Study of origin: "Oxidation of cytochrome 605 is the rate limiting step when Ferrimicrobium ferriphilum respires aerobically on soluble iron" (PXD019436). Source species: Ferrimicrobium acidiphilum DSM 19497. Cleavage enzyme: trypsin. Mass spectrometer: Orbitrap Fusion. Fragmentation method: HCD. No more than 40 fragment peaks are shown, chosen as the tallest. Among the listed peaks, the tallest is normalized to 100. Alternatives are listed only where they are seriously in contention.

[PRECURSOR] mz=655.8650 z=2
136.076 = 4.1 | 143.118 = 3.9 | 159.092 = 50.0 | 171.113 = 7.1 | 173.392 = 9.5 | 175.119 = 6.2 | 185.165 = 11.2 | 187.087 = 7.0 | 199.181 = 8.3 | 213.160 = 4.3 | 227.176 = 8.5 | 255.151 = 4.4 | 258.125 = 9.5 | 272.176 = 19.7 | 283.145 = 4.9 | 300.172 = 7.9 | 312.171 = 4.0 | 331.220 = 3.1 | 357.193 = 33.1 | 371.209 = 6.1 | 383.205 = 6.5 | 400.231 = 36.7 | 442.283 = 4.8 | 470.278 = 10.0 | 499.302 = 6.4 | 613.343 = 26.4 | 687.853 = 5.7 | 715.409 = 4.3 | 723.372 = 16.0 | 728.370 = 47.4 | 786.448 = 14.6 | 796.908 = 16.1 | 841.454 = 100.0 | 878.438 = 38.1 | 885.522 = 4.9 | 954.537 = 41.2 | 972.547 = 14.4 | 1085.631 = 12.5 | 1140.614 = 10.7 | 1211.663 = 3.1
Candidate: VAWILDNVPGAR
Estimated confidence: almost certain
Cleavages seen: 9 of 11
Protein: Glycerol kinase (glpK2, A0A0D8FQZ6)
Protein positions: 140-151
Species: Ferrimicrobium acidiphilum
Precursor neutral mass: 1309.715 Da
Residues the ladder does not order: P9-A11
Labelled peaks: 143.118 a(2), 159.092 W immonium, 171.113 b(2), 175.119 y(1), 199.181 internal IL-CO, 227.176 internal IL, 258.125 internal AW, 272.176 internal WI-CO, 300.172 internal WI, 357.193 b(3), 371.209 internal AWI, 383.205 y(4)-NH3, 400.231 y(4), 442.283 a(4), 470.278 b(4), 499.302 y(5), 613.343 y(6), 728.370 y(7), 841.454 y(8), 954.537 y(9), 1140.614 y(10), 1211.663 y(11)